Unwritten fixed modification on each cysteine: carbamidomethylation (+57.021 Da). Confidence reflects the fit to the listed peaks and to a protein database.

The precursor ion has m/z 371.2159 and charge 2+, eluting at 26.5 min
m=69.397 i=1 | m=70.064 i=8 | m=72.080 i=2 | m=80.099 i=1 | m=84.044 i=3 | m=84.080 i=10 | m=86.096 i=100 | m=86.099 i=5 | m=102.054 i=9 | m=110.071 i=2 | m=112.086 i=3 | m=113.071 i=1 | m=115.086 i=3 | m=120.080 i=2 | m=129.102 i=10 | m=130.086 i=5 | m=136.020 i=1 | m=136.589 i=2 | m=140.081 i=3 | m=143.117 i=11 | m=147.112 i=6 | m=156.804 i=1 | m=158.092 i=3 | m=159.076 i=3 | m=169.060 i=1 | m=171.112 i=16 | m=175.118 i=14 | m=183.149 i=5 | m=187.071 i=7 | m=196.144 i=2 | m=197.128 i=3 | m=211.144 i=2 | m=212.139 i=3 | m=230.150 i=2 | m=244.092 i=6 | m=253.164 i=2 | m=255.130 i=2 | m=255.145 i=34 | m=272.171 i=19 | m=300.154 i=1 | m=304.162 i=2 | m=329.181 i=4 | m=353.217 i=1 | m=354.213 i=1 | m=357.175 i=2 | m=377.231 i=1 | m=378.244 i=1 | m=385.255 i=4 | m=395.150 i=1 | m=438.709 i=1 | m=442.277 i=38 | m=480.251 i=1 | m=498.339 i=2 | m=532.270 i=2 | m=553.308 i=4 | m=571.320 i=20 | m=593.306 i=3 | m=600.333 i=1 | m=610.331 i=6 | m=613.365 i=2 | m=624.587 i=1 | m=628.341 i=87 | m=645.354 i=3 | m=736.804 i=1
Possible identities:
1. LGEGLPR (near certain)
Chemical formula: C32H56N10O10
Calculated monoisotopic mass: 740.4181 Da
Error: -1.1 ppm
Explained intensity: 81%
Bonds covered: 6 of 6
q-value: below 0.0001
Observed mass: 740.417 Da
Order taken from the database: none
Peak identities: 175.118 is y_1, 272.171 is y_2, 385.255 is y_3, 442.277 is y_4, 571.320 is y_5, 628.341 is y_6, 171.112 is b_2, 300.154 is b_3, 357.175 is b_4, 158.092 is y_1-NH3, 255.145 is y_2-NH3, 553.308 is y_5-H2O, 610.331 is y_6-H2O, 143.117 is a_2, 329.181 is a_4, 159.076 is int GE-CO, 169.060 is int GE-H2O, 183.149 is int LP-CO, 187.071 is int GE, 211.144 is int LP, 244.092 is int GEG, 70.064 is immonium P, 84.044 is immonium E-H2O, 86.096 is immonium L/I, 102.054 is immonium E, 112.086 is immonium R-NH3

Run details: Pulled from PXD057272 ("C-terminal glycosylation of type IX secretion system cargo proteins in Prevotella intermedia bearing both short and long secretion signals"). The sample analysed here came from Prevotella intermedia ATCC 25611 = DSM 20706. Recorded for this sample: strain: ATCC 25611; medium: brain-heart infusion and tryptic soy broth with hemin, vitamin K and cysteine; time: 24 h growth. Cleavage enzyme: trypsin. The instrument used was Orbitrap Fusion Lumos.